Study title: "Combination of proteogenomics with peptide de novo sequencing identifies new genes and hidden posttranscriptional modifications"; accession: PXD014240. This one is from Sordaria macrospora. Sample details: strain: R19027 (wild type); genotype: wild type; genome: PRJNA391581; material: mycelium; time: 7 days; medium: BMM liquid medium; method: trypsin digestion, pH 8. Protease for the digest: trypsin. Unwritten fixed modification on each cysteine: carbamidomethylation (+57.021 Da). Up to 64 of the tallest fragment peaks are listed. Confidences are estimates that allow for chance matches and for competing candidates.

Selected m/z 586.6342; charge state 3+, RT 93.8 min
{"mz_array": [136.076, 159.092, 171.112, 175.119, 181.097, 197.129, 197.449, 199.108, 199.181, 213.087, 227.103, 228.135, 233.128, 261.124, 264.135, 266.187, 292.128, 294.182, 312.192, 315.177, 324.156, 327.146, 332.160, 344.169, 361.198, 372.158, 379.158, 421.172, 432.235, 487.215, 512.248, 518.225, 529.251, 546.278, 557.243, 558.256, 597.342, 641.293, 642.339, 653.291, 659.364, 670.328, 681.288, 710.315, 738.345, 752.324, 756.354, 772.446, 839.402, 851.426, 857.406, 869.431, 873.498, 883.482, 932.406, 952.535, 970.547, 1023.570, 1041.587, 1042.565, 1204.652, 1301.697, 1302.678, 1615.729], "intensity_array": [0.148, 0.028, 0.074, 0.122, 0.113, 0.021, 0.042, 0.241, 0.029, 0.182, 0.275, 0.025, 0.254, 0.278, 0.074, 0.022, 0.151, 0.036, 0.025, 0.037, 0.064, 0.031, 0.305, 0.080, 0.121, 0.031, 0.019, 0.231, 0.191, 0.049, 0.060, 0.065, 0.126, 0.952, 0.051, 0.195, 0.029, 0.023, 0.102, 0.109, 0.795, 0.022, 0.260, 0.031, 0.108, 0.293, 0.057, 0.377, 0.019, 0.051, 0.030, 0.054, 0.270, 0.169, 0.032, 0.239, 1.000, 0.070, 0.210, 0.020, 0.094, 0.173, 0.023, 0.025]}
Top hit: [+42.0106]-STPEPYAPTLLNAWR (confidence 99%)
Modifications: acetylation on the N-terminus
Theoretical neutral mass: 1756.8784 Da
Precursor mass error: +1.3 ppm
Intensity explained: 76%
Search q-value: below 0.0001
Observed mass: 1756.881 Da
Interpreted peaks: 136.076 (imm. Y); 159.092 (imm. W); 171.112 (int(TP-CO)); 175.119 (y(1)); 181.097 (int(TP-H2O)); 199.108 (int(TP)); 213.087 (b(2)-H2O); 227.103 (int(PE)); 228.135 (int(LN)); 233.128 (int(PY-CO)); 261.124 (int(PY)); 294.182 (int(PTL-H2O)); 312.192 (int(PTL)); 324.156 (int(PEP)); 332.160 (int(PYA)); 344.169 (y(2)-NH3); 361.198 (y(2)); 432.235 (y(3)); 487.215 (int(PEPY)); 529.251 (y(4)-NH3); 546.278 (y(4)); 558.256 (int(PEPYA)); 642.339 (y(5)-NH3); 659.364 (y(5)); 772.446 (y(6)); 873.498 (y(7)); 952.535 (y(8)-H2O); 970.547 (y(8)); 1023.570 (y(9)-H2O); 1041.587 (y(9)); 1204.652 (y(10)); 1301.697 (y(11))